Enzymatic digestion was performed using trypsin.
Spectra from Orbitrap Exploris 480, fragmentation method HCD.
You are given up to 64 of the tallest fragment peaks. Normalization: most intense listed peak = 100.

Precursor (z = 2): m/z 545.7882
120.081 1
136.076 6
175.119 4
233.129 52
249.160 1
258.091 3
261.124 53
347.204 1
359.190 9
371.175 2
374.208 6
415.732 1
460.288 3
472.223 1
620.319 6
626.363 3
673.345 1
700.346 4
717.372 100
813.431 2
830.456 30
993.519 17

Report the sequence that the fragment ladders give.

Neutral mass 1089.562 Da (precursor m/z 545.7882, 2+).

From the C-terminus, the y series, with water plus one proton (19.018) as its origin:
y1 175.119: +156.101 = R
y3 347.204: +172.085 = maybe A + T; order not shown
y4 460.288: +113.084 = L/I
y5 620.319: +160.031 = C(+57.02)
y6 717.372: +97.053 = P
y7 830.456: +113.084 = L/I
y8 993.519: +163.063 = Y
Delta mass, final y ion to intact peptide (MH+): 97.05 = P

The b ladder begins at 1.007 (a proton) and is read from the N-terminus:
b2 261.124: +260.117 = maybe L/I + M(+15.99), or P + Y; order not shown
b3 374.208: +113.084 = L/I

The steps fix PYLPC(cam)L<172.085>R, where a mass stands for residues that they leave open. Each L may be isoleucine.

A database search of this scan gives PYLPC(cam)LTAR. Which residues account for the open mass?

- TA: calculated 172.085, observed 172.085
Calculated mass 1089.564 Da; observed 1089.562 Da.

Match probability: 0.99
Fragment assignments:
* 717.37 = y6
* 261.12 = b2
* 233.13 = a2
* 830.46 = y7
* 993.52 = y8
* 359.19 = y6(2+)
* 620.32 = y5
* 374.21 = b3
* 136.08 = imm(Y)
* 175.12 = y1
* 700.35 = y6-NH3
* 258.09 = internal-PC(cam)
* 460.29 = y4
* 371.18 = internal-LPC(cam)
* 813.43 = y7-NH3
* 347.20 = y3
* 415.73 = y7(2+)
* 472.22 = internal-PC(cam)LT